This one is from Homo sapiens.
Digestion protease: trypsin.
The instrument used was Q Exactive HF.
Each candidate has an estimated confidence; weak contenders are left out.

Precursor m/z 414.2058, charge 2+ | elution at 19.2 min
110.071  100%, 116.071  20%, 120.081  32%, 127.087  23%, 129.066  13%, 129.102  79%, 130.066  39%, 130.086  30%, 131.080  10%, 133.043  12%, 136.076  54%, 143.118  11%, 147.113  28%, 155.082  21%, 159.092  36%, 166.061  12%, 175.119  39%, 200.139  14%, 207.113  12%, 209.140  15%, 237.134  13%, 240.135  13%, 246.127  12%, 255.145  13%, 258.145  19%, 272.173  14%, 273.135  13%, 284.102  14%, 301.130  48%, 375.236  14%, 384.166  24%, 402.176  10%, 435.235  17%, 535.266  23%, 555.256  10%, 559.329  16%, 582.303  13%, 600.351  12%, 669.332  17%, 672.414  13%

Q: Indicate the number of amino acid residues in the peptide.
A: A total of 7 residues.

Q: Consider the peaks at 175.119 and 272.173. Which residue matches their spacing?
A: Difference 97.054, in line with proline (P) (residue mass 97.053).

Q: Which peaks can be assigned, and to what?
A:
120.081	imm F
131.080	a2
136.076	imm Y
175.119	y1
255.145	y2-NH3
272.173	y2
435.235	y3
582.303	y4
669.332	y5

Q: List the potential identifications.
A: ASSFYPR (prob. 0.99)

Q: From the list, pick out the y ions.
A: y1, y2, y3, y4 and y5.